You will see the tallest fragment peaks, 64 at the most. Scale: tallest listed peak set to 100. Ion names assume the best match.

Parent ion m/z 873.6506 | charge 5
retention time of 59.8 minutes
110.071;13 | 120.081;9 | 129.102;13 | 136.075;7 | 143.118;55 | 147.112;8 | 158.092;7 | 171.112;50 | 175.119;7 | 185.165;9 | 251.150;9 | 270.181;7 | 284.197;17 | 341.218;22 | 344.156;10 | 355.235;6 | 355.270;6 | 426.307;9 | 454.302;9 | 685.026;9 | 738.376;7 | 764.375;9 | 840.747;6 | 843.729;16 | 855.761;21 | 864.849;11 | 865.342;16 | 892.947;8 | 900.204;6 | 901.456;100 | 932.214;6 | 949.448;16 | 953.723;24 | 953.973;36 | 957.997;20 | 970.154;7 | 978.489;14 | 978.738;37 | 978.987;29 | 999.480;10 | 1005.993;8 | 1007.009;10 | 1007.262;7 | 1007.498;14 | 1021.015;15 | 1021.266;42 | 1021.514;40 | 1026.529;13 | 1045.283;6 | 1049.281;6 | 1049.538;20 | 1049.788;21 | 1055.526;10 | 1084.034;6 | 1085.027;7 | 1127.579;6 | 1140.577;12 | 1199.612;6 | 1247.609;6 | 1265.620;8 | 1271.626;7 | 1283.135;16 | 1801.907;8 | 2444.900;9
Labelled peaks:
- 147.112: y1
- 1265.620: y10
- 738.376: y12 2+
- 1801.907: y16
- 901.456: y16 2+
- 957.997: y17 2+
- 1026.529: y18 2+
- 1283.135: y23 2+
- 855.761: y23 3+
- 970.154: y26 3+
- 171.112: b2
- 284.197: b3
- 341.218: b4
- 454.302: b5
- 129.102: y1-H2O
- 1247.609: y10-H2O
- 892.947: y16-NH3 2+
- 143.118: a2
- 426.307: a5
- 251.150: int IH
- 270.181: int VLG
- 110.071: H immonium
- 136.075: Y immonium
Rank 1: AVLGLVSESETEKITLEPGDMIHIPAGTPLYIVNRDENDK, good
Molecular formula: C191H311N49O65S
Theoretical neutral mass: 4363.2257 Da
Intensity explained: 44%
Measured neutral mass: 4363.217 Da
Residues whose order the peaks leave open: A1-V2, V6-I14, T15-E17, P18-I22, P25-T28, P29-L30, Y31-D39

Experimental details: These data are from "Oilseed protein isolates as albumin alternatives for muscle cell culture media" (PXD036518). The sample: organism: Glycine max; material: soybean protein isolate; extract: alkaline extraction, acid precipitation, soluble at pH 7.2, ultrafiltration 3 kDa. Cleavage enzyme: trypsin. Instrument and fragmentation method: Orbitrap Exploris 480, HCD.